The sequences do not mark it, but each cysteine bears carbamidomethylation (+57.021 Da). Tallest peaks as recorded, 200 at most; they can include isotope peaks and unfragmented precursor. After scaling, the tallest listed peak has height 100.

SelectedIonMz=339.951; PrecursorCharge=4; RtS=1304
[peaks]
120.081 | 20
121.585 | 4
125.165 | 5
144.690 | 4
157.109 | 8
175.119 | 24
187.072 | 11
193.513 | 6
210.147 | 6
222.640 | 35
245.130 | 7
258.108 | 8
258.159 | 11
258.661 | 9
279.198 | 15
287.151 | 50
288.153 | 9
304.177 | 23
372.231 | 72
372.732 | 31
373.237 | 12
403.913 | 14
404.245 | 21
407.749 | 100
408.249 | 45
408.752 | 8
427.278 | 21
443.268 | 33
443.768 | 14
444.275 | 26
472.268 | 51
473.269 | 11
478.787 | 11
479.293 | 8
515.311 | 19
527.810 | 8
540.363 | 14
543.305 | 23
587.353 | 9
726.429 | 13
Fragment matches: 120.081 (imm(F)), 157.109 (y1-H2O), 175.119 (y1), 187.072 (GE internal), 258.108 (AGE internal), 279.198 (y4++), 287.151 (b2-NH3), 288.153 (b2-NH3 isotope), 304.177 (b2), 372.231 (y6++), 372.732 (y6++ isotope), 373.237 (y6++ 2nd isotope), 403.913 (y11+++), 407.749 (y7++), 408.249 (y7++ isotope), 408.752 (y7++ 2nd isotope), 427.278 (y3-NH3), 443.268 (y8++), 443.768 (y8++ isotope), 444.275 (a4), 472.268 (b4), 473.269 (b4 isotope), 478.787 (y9++), 479.293 (y9++ isotope), 515.311 (a5), 540.363 (y4-NH3), 543.305 (b5), 726.429 (y6-NH3)
Ranking:
  FRPAAAGEIIRR | confident, 99%
Mods: none
Elemental formula: C60H101N21O15
Calculated monoisotopic mass: 1355.7786 Da
Explained intensity: 85%
Bond coverage: 8 of 11
From protein: Potassium-transporting ATPase ATP-binding subunit (kdpB2, A0A0D8FT20)
Protein positions: 638-649
Precursor neutral mass: 1355.775 Da

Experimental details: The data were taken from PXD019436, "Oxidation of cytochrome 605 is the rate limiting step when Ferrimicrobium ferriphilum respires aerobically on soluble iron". Source organism: Ferrimicrobium acidiphilum DSM 19497. Experimental condition: strain: DSM 19497; material: cells. The proteins had been digested by trypsin. Peptides were fragmented with HCD and the spectra were recorded on Orbitrap Fusion.